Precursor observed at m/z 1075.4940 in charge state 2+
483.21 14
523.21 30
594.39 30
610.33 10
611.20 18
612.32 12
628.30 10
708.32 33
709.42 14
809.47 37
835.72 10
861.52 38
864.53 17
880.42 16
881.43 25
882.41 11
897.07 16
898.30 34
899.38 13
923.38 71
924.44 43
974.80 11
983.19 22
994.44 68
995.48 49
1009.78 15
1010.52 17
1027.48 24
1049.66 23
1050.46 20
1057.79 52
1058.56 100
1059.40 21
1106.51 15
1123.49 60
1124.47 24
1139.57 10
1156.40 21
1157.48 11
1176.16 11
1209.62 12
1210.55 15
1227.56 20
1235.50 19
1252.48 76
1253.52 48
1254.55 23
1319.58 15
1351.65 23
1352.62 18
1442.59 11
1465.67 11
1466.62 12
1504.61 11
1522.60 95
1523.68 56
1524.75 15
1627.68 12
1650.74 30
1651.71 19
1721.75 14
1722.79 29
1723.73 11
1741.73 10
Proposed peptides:
  ANTAAAQGNVEEANTNANYAR	99%
Modified residues: none
Molecular formula: C86H136N30O35
Calculated mass: 2148.9784 Da
Precursor mass error: -2.3 ppm
Explained intensity: 77%
Bond coverage: 16 of 20
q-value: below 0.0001
Protein: Proline-rich transmembrane protein 1 (CGI_10006076, K1QFT1)
Protein positions: 74-94
Taxon: Magallana gigas
Neutral mass: 2148.973 Da
Residues whose order the peaks leave open: A1-N2, T3-A4, Y19-R21
Peak identities: 523.21 is y4, 594.39 is y5, 708.32 is y6, 809.47 is y7, 923.38 is y8, 994.44 is y9, 1123.49 is y10, 1252.48 is y11, 1351.65 is y12, 1465.67 is y13, 1522.60 is y14, 1650.74 is y15, 1721.75 is y16, 861.52 is y16^2+, 897.07 is y17^2+, 983.19 is y19^2+, 628.30 is b7, 898.30 is b10, 1027.48 is b11, 1156.40 is b12, 1227.56 is b13, 1442.59 is b15, 1627.68 is b17, 1741.73 is b18, 1106.51 is y10-17, 1235.50 is y11-17, 1504.61 is y14-18, 483.21 is b6-17, 610.33 is b7-18, 611.20 is b7-17, 880.42 is b10-18, 881.43 is b10-17, 1010.52 is b11-17, 1139.57 is b12-17, 1209.62 is b13-18, 1210.55 is b13-17, 709.42 is y6 M+1, 882.41 is b10-17 M+1, 899.38 is b10 M+1, 924.44 is y8 M+1, 995.48 is y9 M+1, 1124.47 is y10 M+1, 1157.48 is b12 M+1, 1253.52 is y11 M+1, 1352.62 is y12 M+1, 1466.62 is y13 M+1, 1523.68 is y14 M+1, 1651.71 is y15 M+1

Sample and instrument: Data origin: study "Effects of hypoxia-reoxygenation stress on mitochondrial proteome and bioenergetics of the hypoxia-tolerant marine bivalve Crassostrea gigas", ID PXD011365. The sample derives from Magallana gigas. Experimental condition: material: gill mitochondria; extract: phosphoprotein-enriched mitochondrial proteins. The digestion used trypsin. The fragment scans are low resolution (about ±0.5 m/z).